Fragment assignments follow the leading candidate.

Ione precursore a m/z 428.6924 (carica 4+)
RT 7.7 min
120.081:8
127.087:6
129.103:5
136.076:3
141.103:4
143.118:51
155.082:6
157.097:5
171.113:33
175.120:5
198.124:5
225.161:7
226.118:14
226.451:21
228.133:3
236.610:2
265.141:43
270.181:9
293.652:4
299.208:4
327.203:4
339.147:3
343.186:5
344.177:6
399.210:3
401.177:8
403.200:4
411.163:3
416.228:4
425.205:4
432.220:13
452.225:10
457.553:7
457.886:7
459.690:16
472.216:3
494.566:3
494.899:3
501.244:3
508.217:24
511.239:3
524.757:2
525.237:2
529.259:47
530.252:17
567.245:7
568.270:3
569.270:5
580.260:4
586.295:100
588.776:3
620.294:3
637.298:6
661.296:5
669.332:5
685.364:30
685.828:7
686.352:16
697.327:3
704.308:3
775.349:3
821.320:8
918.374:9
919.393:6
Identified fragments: 175.120 -> y1 +R, 399.210 -> y3 +HS, 530.252 -> y4 +M, 661.296 -> y5 +M, 821.320 -> y6 +C(cam), 411.163 -> y6^2, 918.374 -> y7 +P, 459.690 -> y7^2, 508.217 -> y8^2 +P, 339.147 -> y8^3, 401.177 -> b3 +RDE, 472.216 -> b4 +A, 236.610 -> b4^2, 697.327 -> b7 +GPA, 669.332 -> a7
First choice: RDEAGPAPPC(cam)MMHSR 0.99
PTMs: carbamidomethylation on C10
Chemical formula: C68H110N24O22S3
Calculated mass: 1710.7389 Da
Matched intensity: 17%
Protein: Tubulointerstitial nephritis antigen-like (TINAGL1, Q9GZM7)
Residues: 300-314
Organism: Homo sapiens
Precursor neutral mass: 1710.740 Da
Peptide ends: one end was not made by the enzyme

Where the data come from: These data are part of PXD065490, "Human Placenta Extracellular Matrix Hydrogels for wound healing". Sample source (organism): Homo sapiens. Placental ECM proteins extracted, trypsin digested, C18 desalted; label-free reverse-phase nanoLC (Vanquish Neo) on Orbitrap Exploris 480 with FAIMS Pro. Conditions of this sample: material: decellularized placental extracellular matrix. Protease: trypsin. Tandem mass spectra were obtained on Orbitrap Exploris 480.